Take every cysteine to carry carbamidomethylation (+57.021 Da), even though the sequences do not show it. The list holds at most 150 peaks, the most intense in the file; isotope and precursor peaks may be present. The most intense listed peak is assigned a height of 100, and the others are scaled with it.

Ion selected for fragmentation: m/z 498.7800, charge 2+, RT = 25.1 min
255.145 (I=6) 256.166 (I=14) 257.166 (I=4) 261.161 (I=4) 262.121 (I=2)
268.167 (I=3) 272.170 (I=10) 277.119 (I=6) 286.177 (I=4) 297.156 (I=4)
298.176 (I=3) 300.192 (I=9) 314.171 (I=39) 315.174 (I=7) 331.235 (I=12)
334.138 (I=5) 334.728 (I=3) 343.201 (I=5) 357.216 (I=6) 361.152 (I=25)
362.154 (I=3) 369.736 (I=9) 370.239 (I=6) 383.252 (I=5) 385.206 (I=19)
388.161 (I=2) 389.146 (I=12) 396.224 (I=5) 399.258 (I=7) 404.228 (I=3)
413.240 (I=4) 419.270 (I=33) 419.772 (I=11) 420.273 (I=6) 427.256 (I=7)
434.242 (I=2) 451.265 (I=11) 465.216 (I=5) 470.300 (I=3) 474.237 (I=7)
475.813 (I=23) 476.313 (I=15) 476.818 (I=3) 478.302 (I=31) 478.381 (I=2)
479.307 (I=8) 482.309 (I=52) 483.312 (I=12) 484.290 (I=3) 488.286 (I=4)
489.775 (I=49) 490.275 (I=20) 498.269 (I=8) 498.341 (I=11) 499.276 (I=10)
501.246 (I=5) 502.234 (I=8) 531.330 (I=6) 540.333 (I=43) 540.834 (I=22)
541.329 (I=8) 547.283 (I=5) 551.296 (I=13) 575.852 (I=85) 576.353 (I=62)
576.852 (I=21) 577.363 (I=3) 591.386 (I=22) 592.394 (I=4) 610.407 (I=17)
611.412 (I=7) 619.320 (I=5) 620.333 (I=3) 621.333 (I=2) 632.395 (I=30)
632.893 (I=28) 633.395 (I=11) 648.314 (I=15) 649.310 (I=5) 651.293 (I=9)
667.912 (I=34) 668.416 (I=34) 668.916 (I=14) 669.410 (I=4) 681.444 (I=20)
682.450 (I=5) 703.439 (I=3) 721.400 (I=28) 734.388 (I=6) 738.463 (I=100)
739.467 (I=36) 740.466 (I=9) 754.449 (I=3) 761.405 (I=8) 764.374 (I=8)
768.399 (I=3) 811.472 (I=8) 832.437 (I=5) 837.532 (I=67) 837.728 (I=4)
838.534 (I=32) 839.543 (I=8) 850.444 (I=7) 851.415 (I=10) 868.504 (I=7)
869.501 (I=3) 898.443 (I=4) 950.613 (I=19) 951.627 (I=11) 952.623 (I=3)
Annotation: y3 (331.235), y4 (478.302), y5 (591.386), y6 (754.449), y7 (811.472), b8 (850.444), b4-H2O (388.161), b4-NH3 (389.146), b5-H2O (501.246), b5-NH3 (502.234), b6-H2O (648.314), b7-H2O (761.405), b8-H2O (832.437), parent-H2O(2+) (489.775), y4 iso1 (479.307), parent-H2O(2+) iso1 (490.275), y5 iso1 (592.394)
Rank 1: QGGYIFLAK - 99%
Modified residues: none
Chemical formula: C48H73N11O12
Monoisotopic mass: 995.5440 Da
Matched intensity: 14%
Cleavages seen: 6 of 8
Protein match: Sarcosine oxidase, beta subunit family protein (MXAN_3963, Q1D5D0)
Measured neutral mass: 995.545 Da
Residues the ladder does not order: Q1-G2, L7-A8
Likely also present: FEGLFTGAR, charge 2, m/z 499.26; its peaks: b2 (277.119), b3 (334.138), y4 (404.228), y5 (551.296), y7 (721.400)

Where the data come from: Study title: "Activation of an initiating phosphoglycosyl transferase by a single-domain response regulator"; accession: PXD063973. Organism: Myxococcus xanthus DK 1622. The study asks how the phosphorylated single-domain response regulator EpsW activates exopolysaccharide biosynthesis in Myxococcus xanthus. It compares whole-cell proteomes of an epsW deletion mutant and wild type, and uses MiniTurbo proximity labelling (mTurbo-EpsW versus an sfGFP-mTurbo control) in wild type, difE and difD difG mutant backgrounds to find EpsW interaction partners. Recorded for this sample: strain: DK1622 background; material: cells. Digested with trypsin. Instrument: Orbitrap Exploris 480, HCD.